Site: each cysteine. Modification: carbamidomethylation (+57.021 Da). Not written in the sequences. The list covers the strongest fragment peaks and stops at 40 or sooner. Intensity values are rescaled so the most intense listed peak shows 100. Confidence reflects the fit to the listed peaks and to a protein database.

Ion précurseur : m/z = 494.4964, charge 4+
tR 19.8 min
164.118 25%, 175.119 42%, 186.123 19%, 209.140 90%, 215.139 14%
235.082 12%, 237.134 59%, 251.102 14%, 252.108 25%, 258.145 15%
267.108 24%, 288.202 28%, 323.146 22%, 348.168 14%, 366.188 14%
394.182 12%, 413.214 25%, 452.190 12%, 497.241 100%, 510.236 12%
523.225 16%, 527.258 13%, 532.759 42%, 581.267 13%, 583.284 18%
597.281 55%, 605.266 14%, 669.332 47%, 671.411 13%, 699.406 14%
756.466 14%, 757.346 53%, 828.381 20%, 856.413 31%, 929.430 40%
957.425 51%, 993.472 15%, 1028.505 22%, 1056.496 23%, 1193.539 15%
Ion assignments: b9(2+) = 497.241; a2 = 209.140; b2 = 237.134; b11(2+) = 597.281; y6 = 669.332; b10(2+) = 532.759; y3 = 413.214; internal NH = 252.108; internal HE = 267.108; internal ANH = 323.146; b9 = 993.472; y2-H2O = 258.145; b3-H2O = 348.168; y5-NH3 = 581.267; y4 = 527.258; y4-NH3 = 510.236; internal ANHE = 452.190; internal AANH = 394.182
Candidate: HVEELRGGDAELAANHEK (highly likely)
Monoisotopic mass: 1973.9555 Da
Share of listed intensity explained: 54%
Species: Madurella mycetomatis
Observed mass: 1973.956 Da
Residues whose order the peaks leave open: H1-V2, E3-D9, H16-K18

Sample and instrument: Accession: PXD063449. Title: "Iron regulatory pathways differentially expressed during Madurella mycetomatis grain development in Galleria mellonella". The biological source of the sample is Madurella mycetomatis. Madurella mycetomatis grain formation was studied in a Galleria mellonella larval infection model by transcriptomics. The sample: strain: MM55; material: mycelia; treatment: iron limitation; time: 7 days; medium: iron-deplete yeast nitrogen base with glucose and glutamine, pH 6.5; extract: SDS lysate, FASP tryptic digest. The sample was digested using trypsin. Acquisition details: instrument Q Exactive, fragmentation HCD.